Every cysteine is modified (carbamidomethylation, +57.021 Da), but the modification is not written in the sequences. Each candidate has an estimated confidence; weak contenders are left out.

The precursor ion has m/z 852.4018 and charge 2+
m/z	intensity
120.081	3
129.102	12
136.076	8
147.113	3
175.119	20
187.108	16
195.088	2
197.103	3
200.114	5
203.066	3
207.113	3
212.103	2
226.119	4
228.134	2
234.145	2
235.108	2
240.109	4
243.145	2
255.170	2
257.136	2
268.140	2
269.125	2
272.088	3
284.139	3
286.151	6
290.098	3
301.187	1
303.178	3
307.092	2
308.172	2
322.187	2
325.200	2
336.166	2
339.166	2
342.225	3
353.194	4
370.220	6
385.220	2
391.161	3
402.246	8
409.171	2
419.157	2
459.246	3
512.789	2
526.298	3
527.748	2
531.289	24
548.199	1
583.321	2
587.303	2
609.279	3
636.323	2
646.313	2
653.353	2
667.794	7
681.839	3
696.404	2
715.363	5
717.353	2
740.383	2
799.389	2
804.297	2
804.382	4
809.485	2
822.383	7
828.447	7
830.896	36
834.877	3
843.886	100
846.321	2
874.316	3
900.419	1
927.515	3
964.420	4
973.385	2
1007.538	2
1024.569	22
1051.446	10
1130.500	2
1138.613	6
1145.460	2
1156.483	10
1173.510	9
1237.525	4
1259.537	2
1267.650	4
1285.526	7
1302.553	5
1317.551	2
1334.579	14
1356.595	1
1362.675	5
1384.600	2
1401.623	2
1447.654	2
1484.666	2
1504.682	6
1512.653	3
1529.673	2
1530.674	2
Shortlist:
1. [Carbamyl]-RGLPWSCSADEVQR (confidence 0.99)
Precursor error: +2.6 ppm; Matched intensity: 55%; Cleavages seen: 13 of 13; Protein's organism: Homo sapiens; Precursor neutral mass: 1702.789 Da
Interpreted peaks: y1 at 175.119 | y2 at 303.178 | y3 at 402.246 | y4 at 531.289 | y5 at 646.313 | y6 at 717.353 | y7 at 804.382 | y8 at 964.420 | y9 at 1051.446 | y10 at 1237.525 | y11 at 1334.579 | y11++ at 667.794 | y12 at 1447.654 | y13 at 1504.682 | b1 at 200.114 | b2 at 257.136 | b3 at 370.220 | b5 at 653.353 | b6 at 740.383 | b7 at 900.419 | b10 at 1173.510 | b11 at 1302.553 | b12 at 1401.623 | b13 at 1529.673 | y2-NH3 at 286.151 | y3-NH3 at 385.220 | y11-NH3 at 1317.551 | b2-NH3 at 240.109 | b3-NH3 at 353.194 | b5-NH3 at 636.323 | b10-NH3 at 1156.483 | b11-NH3 at 1285.526 | b12-NH3 at 1384.600 | b13-NH3 at 1512.653 | a3 at 342.225 | parent-NH3++ at 843.886 | internal VQ at 228.134 | internal PW at 284.139 | b13 iso1 at 1530.674

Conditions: Organism: Homo sapiens. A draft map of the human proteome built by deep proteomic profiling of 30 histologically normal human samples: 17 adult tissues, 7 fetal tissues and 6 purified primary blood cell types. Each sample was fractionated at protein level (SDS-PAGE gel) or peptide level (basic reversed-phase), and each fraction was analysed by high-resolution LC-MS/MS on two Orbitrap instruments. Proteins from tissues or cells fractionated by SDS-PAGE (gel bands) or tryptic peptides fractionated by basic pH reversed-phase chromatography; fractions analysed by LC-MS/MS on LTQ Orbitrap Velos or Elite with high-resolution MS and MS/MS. The sample: clinical group: histologically normal; time: adult; material: natural killer cells; extract: basic reversed-phase peptide fractionation; method: basic reversed-phase fractionation, LTQ Orbitrap Elite; fraction: 09. Fragmentation type: HCD.